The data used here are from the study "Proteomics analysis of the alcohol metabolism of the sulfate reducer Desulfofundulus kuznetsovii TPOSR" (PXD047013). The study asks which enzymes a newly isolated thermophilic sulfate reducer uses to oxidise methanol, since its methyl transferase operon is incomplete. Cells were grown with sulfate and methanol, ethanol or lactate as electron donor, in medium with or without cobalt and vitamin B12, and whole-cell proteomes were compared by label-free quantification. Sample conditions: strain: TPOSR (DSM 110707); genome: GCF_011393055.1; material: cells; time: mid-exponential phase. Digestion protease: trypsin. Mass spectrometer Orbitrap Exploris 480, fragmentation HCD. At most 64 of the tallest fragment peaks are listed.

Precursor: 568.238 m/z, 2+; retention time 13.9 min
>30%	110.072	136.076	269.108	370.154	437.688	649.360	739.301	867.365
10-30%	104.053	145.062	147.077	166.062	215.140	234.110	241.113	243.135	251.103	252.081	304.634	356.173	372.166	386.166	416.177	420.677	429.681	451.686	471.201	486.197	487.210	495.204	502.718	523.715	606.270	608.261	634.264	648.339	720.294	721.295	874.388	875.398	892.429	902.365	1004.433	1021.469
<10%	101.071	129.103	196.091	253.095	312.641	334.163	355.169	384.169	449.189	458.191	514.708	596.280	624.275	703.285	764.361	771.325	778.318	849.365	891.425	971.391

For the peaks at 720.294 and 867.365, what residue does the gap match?
Peak-to-peak difference 147.071; matches phenylalanine (F), residue mass 147.068.

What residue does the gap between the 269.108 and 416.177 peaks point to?
The spacing comes out at 147.069. That corresponds to phenylalanine (F), residue mass 147.068.

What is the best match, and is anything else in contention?
MHFAHDYSGA (99%)

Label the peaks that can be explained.
147.077 [y2], 234.110 [y3], 720.294 [y7], 867.365 [y8], 1004.433 [y9], 502.718 [y9++], 269.108 [b2], 416.177 [b3], 487.210 [b4], 624.275 [b5], 312.641 [b5++], 739.301 [b6], 370.154 [b6++], 902.365 [b7], 451.686 [b7++], 495.204 [b8++], 523.715 [b9++], 849.365 [y8-H2O], 606.270 [b5-H2O], 721.295 [b6-H2O], 971.391 [b8-H2O], 486.197 [b8-H2O++], 514.708 [b9-H2O++], 241.113 [a2], 596.280 [a5], 145.062 [int SG], 251.103 [int YS], 253.095 [int HD], 356.173 [int HFA], 471.201 [int FAHD], 104.053 [imm. M], 110.072 [imm. H], 136.076 [imm. Y]

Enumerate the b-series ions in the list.
b2, b3, b4, b5, b6, b7, b8 and b9.